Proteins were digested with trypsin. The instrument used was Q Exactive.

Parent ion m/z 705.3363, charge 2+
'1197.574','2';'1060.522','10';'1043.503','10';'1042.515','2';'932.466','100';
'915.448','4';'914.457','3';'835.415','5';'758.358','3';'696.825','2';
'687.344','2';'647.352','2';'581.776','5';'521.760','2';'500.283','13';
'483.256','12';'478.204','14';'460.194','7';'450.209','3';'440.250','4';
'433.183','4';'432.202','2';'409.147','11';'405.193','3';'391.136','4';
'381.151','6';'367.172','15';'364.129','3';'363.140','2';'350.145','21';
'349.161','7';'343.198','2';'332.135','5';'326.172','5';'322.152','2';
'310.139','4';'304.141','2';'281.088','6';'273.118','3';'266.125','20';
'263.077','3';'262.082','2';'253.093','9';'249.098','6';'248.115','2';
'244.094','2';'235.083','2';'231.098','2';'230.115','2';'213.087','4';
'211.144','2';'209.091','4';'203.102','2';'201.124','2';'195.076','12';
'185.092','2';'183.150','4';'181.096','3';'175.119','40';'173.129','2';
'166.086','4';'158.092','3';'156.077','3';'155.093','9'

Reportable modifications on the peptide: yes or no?
No modification to report.

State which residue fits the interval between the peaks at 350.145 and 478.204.
Gap 128.059: glutamine (Q), residue mass 128.059.

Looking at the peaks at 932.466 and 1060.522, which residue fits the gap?
For a gap of 128.056, the match is glutamine (Q), with residue mass 128.059.

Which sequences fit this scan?
PDHQPMGFPLDR
Reliability: confident

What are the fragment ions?
y1 = 175.119, y4 = 500.283, y5 = 647.352, y7 = 835.415, y8 = 932.466, y9 = 1060.522, y10 = 1197.574, b2 = 213.087, b3 = 350.145, b4 = 478.204, y1-NH3 = 158.092, y2-NH3 = 273.118, y4-NH3 = 483.256, y6-NH3 = 687.344, y8-H2O = 914.457, y8-NH3 = 915.448, y9-H2O = 1042.515, y9-NH3 = 1043.503, y9-H2O 2+ = 521.760, b2-H2O = 195.076, b3-H2O = 332.135, b4-H2O = 460.194, a2 = 185.092, a3 = 322.152, a4 = 450.209, precursor-NH3 2+ = 696.825, PL-CO internal = 183.150, PL internal = 211.144, DH internal = 253.093, HQ internal = 266.125, PLD internal = 326.172, DHQ internal = 381.151

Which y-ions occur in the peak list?
y1, y4, y5, y7, y8, y9 and y10.

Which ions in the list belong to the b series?
b2, b3 and b4.

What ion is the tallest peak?
The ion at m/z 932.466 is y8, corresponding to the last 8 residues (PMGFPLDR), charge 1+.

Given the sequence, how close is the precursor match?
We calculate m/z 705.3352, so the error is +1.6 ppm.